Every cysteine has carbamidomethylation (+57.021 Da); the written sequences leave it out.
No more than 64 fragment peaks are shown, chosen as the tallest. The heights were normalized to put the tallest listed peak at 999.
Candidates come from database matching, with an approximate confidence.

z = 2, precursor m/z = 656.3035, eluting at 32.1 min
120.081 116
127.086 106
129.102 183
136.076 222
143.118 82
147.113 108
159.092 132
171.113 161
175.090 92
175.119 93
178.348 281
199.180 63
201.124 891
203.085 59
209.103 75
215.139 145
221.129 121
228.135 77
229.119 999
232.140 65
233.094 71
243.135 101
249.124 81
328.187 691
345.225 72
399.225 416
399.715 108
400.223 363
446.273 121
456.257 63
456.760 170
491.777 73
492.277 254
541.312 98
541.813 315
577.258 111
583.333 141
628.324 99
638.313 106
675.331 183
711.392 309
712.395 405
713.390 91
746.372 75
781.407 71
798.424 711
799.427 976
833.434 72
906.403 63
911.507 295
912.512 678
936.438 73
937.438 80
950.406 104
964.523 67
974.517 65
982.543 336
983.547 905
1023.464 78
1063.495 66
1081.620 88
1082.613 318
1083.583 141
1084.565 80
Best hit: ELYCAPTADGSK [weak]
Neutral mass: 1310.592 Da
Peak assignments:
ion	m/z
y1-H2O	129.102
immonium Y	136.076
y1	147.113
a2	215.139
b2	243.135
y7	675.331
y8	746.372
b8	906.403

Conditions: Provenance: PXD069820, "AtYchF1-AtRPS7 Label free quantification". Biological source: Arabidopsis thaliana. Sample details: material: whole seedlings; time: 11 days old. Digested with trypsin. Run on Orbitrap Fusion Lumos, fragmented with HCD.